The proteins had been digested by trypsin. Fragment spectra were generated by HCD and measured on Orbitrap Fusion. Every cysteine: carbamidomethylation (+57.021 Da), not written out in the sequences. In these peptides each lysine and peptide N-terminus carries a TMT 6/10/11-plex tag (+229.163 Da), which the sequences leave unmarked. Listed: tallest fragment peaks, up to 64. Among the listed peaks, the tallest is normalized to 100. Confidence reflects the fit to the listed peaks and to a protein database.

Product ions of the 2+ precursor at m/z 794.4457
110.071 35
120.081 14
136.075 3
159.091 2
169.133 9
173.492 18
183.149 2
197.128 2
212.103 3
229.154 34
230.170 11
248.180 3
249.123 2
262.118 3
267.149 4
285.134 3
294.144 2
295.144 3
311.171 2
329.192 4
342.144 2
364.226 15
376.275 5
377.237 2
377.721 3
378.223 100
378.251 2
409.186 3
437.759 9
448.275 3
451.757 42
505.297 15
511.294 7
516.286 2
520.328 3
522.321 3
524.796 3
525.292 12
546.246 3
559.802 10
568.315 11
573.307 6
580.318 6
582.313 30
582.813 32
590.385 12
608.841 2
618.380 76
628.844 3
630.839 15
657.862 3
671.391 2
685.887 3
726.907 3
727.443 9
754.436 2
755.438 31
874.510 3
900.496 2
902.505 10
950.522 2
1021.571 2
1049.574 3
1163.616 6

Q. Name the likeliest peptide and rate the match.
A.
  FAGLHFFNPVPL: 0.99

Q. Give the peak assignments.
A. y2 +PL (229.154); b1 +F (377.237); b2 +A (448.275); b3 +G (505.297); b4 +L (618.380); b5 +H (755.438); b6 +F (902.505); b6²⁺ (451.757); b7 +F (1049.574); b7²⁺ (525.292); b8 +N (1163.616); b8²⁺ (582.313); b9²⁺ +P (630.839); b7-H2O²⁺ (516.286); b8-H2O²⁺ (573.307); a4 (590.385); a5 (727.443); a6 (874.510); internal-PV-CO (169.133); internal-PV (197.128); internal-NP (212.103); internal-FN (262.118); internal-FF-CO (267.149); internal-HF (285.134); internal-FF (295.144); internal-NPV (311.171); internal-FFN (409.186); internal-HFFN (546.246); H immonium (110.071); F immonium (120.081); cleaved tag (230.170); b8²⁺ 13C (582.813)

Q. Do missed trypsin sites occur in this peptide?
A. None present.